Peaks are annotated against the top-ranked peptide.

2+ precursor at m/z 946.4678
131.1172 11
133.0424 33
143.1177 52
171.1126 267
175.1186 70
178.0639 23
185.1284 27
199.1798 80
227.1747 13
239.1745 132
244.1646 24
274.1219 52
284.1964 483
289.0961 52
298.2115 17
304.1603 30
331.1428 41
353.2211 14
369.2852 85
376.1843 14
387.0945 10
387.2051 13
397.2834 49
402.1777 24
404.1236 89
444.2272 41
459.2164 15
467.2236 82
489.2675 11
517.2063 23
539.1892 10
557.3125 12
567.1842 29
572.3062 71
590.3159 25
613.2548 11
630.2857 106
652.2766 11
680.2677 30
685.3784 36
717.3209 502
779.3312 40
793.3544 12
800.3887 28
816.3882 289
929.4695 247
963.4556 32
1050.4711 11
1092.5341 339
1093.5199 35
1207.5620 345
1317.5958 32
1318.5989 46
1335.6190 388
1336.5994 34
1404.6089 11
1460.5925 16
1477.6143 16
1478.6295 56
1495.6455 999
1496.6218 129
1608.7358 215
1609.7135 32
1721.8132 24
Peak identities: Imm-C(cam) (133.0424), a2 (143.1177), b2 (171.1126), y1 (175.1186), int AL (185.1284), int LI-CO (199.1798), int LI (227.1747), int IC[+57.0215] (274.1219), b3 (284.1964), int C[+57.0215]Q (289.0961), int ALI (298.2115), y2 (304.1603), a4 (369.2852), int LIC[+57.0215] (387.2051), b4 (397.2834), int IC[+57.0215]Q (402.1777), int C[+57.0215]QD (404.1236), y3 (467.2236), int IC[+57.0215]QD (517.2063), b5 (557.3125), int C[+57.0215]QDY (567.1842), y4-NH3 (613.2548), y4 (630.2857), y5 (717.3209), b7 (800.3887), y6 (816.3882), y7 (929.4695), b8 (963.4556), y8 (1092.5341), y9 (1207.5620), y10-H2O (1317.5958), y10-NH3 (1318.5989), y10 (1335.6190), y11-NH3 (1478.6295), y11 (1495.6455), y12 (1608.7358), y13 (1721.8132)
Putative peptide: VALIC[+57.0215]QDYLVSYYER
ID confidence: 99%
Next best: nothing close
Share of listed intensity explained: 86% | Cleavages seen: 13 of 14 | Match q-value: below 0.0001 | Order taken from the database: V1-A2

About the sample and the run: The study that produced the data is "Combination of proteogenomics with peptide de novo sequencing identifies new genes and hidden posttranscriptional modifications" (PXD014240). The sample was taken from Sordaria macrospora. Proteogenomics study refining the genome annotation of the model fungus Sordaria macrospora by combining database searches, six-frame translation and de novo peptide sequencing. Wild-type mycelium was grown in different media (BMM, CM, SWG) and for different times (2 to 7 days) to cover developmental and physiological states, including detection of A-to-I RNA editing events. Recorded for this sample: strain: R19027 (wild type); genotype: wild type; genome: PRJNA391581; material: mycelium; time: 7 days; medium: BMM liquid medium; method: trypsin digestion, pH 8. Protease for the digest: trypsin.